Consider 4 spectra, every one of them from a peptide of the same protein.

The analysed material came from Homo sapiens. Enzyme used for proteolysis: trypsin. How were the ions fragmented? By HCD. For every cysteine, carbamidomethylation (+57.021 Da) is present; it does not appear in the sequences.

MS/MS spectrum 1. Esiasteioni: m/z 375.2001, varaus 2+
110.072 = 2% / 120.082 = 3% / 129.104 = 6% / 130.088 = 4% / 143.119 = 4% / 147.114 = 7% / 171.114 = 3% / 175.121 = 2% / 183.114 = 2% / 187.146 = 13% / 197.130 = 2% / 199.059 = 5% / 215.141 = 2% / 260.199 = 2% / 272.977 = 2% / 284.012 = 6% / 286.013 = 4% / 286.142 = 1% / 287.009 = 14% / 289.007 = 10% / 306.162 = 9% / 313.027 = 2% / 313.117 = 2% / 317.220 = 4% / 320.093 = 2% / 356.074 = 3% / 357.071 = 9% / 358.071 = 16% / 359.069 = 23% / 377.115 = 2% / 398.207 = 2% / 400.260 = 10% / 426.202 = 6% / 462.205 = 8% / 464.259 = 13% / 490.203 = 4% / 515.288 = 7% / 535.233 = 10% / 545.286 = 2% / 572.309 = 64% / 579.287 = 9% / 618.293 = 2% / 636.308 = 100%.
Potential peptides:
1. IGDM(+15.99)GLK (very high, 99%)
Annotation:
mz,ion
636.308,y6
572.309,y6-CH4SO
464.259,y4
400.260,y4-CH4SO
579.287,y5
462.205,a5
515.288,y5-CH4SO
147.114,y1
129.104,y1-H2O
426.202,b5-CH4SO
490.203,b5
317.220,y3
130.088,y1-NH3
143.119,a2
171.114,b2
377.115,internal-GDM(+15.99)G
260.199,y2
320.093,internal-GDM(+15.99)
618.293,y6-H2O
286.142,b3

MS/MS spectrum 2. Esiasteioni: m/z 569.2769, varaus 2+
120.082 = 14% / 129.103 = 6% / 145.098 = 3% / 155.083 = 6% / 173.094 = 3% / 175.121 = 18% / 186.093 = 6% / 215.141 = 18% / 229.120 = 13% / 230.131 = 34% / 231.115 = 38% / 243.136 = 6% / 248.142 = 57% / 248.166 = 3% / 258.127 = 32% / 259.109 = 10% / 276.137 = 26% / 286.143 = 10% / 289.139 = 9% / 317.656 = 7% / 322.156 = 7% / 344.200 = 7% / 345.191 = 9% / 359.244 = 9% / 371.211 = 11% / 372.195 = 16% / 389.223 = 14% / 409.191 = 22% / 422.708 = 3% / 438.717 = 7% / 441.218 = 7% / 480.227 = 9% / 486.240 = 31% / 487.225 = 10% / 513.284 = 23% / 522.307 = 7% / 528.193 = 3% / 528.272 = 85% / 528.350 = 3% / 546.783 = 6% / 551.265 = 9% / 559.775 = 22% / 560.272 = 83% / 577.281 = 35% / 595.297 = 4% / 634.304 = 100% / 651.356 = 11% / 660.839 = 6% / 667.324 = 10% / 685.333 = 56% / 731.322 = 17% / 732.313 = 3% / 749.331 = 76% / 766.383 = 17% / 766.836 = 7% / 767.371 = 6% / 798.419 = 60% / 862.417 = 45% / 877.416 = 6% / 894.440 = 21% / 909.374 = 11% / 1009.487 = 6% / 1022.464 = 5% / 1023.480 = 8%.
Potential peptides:
1. QFLDGPASM(+15.99)R (very high, 99%)
Annotation:
mz,ion
634.304,y6
560.272,p-H2O++
749.331,y7
798.419,y8-CH4SO
248.142,a2
685.333,y7-CH4SO
862.417,y8
577.281,y5
258.127,b2-H2O
486.240,b4-H2O
276.137,b2
513.284,y5-CH4SO
409.191,y3
175.121,y1
731.322,y7-H2O
372.195,b3-NH3
389.223,b3
120.082,F immonium
229.120,internal-LD
371.211,b3-H2O
259.109,b2-NH3
286.143,internal-LDG
487.225,b4-NH3
480.227,y4
345.191,y3-CH4SO
322.156,y2
317.656,y6++
1009.487,y9
155.083,internal-GP
422.708,y8-H2O++

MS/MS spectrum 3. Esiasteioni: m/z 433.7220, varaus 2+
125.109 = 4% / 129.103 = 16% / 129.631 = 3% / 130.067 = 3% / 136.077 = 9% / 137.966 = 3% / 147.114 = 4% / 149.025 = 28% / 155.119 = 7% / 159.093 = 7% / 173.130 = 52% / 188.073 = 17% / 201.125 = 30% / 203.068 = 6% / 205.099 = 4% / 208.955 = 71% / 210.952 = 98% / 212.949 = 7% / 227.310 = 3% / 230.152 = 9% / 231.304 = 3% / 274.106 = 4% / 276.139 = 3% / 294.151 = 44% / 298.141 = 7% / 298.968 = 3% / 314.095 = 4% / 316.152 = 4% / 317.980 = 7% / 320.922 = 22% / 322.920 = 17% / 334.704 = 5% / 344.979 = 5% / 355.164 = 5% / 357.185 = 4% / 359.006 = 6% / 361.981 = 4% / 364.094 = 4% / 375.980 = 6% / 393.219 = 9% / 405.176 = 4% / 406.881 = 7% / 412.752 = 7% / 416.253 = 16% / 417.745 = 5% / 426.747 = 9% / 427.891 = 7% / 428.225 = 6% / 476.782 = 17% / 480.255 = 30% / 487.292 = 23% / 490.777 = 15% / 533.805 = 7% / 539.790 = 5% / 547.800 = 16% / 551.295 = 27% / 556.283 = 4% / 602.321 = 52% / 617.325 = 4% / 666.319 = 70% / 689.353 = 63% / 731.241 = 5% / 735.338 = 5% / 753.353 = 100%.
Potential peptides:
1. LSDASVM(+15.99)K (very high, 99%)
Annotation:
mz,ion
753.353,y7
666.319,y6
689.353,y7-CH4SO
602.321,y6-CH4SO
173.130,a2
294.151,y2
201.125,b2
480.255,y4
551.295,y5
487.292,y5-CH4SO
129.103,y1-H2O
416.253,y4-CH4SO
230.152,y2-CH4SO
393.219,y3
298.141,b3-H2O
735.338,y7-H2O
316.152,b3
147.114,y1
274.106,internal-SDA
276.139,y2-H2O

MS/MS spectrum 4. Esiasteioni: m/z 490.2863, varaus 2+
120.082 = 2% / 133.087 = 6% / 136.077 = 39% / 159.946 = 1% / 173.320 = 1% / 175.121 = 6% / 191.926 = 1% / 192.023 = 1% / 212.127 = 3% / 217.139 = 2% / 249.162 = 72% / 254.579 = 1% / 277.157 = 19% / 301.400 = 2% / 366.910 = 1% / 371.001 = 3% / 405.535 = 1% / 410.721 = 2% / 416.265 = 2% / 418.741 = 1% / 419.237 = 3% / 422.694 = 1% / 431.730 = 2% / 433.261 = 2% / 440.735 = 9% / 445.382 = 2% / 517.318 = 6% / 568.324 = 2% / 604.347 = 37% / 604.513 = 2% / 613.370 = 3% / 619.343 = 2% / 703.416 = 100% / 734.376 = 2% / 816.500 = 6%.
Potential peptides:
1. YIVSTLQR (very high, 99%)
Annotation:
mz,ion
703.416,y6
249.162,a2
136.077,Y immonium
604.347,y5
277.157,b2
816.500,y7
517.318,y4
175.121,y1
416.265,y3

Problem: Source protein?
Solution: F-box and leucine-rich repeat protein 13 (FBXL13, Q8NEE6).

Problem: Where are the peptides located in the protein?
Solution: YIVSTLQR (211-218), IGDMGLK (464-470), QFLDGPASMR (471-480), LSDASVMK (492-499).

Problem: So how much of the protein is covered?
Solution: Coverage: 33 of 735 residues, 4%.